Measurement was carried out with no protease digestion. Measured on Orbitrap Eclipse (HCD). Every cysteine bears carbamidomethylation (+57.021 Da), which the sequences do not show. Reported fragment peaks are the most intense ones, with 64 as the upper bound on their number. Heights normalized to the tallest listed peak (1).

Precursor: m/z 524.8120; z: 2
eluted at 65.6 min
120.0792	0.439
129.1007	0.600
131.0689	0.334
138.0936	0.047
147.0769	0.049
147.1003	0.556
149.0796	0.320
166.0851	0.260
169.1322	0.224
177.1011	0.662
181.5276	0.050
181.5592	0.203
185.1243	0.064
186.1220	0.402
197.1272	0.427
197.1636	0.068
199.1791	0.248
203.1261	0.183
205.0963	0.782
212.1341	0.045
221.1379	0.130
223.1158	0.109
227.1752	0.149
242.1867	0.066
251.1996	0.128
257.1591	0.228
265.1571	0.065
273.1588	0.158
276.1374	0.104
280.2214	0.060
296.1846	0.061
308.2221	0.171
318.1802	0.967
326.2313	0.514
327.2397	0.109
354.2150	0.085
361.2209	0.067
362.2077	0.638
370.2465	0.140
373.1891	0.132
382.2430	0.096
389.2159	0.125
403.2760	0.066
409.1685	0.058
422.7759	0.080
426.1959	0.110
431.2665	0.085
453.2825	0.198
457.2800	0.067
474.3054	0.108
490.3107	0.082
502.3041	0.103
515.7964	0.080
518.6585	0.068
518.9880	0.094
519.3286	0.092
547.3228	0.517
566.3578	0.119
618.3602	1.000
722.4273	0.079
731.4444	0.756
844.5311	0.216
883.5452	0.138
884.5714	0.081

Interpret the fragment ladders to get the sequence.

Precursor m/z 524.8120 at 2+ works out to 1047.609 Da neutral mass.

y ions, from the C-terminus, starting at water plus a proton (19.018):
y1 166.0851: +147.0673 = F
y2 265.1571: +99.0720 = V
y3 362.2077: +97.0506 = P
y4 490.3107: +128.1030 = K
y5 547.3228: +57.0121 = G
y6 618.3602: +71.0374 = A
y7 731.4444: +113.0842 = L/I
y8 844.5311: +113.0867 = L/I
From the final y ion to the whole peptide (MH+): 204.09 = tentatively F + G, order unknown

From the N-terminus, the b series, with one proton (1.007) as its origin:
b2 205.0963: +204.0890 = tentatively F + G, order unknown
b3 318.1802: +113.0839 = L/I
b4 431.2665: +113.0863 = L/I
b5 502.3041: +71.0376 = A
b 883.5452: +381.2411 = a stretch of undetermined residues
The gap from the last b ion to the whole peptide (MH+, less water) is 147.06, which corresponds to F

So far the sequence reads [204.0890 Da]LLAGKPVF, with masses in place of the unread parts. L stands for leucine or isoleucine, which have the same mass.

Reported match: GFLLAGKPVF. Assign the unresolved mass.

GF accounts for the 204.0890 gap (calc. 204.090).
Its calculated mass is 1047.612 Da, and the precursor gives 1047.609.

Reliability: confident
Matched peaks:
618.3602,y6+
318.1802,b3+
205.0963,b2+
731.4444,y7+
177.1011,a2+
362.2077,y3+
547.3228,y5+
120.0792,F immonium
197.1272,internal-PV
186.1220,internal-GK
166.0851,y1+
199.1791,internal-LL-CO
257.1591,internal-AGK
169.1322,internal-PV-CO
844.5311,y8+
227.1752,internal-LL
370.2465,internal-LAGK
883.5452,b9+
474.3054,a5+
502.3041,b5+
382.2430,internal-GKPV
431.2665,b4+
354.2150,internal-AGKP
490.3107,y4+
422.7759,y8++
265.1571,y2+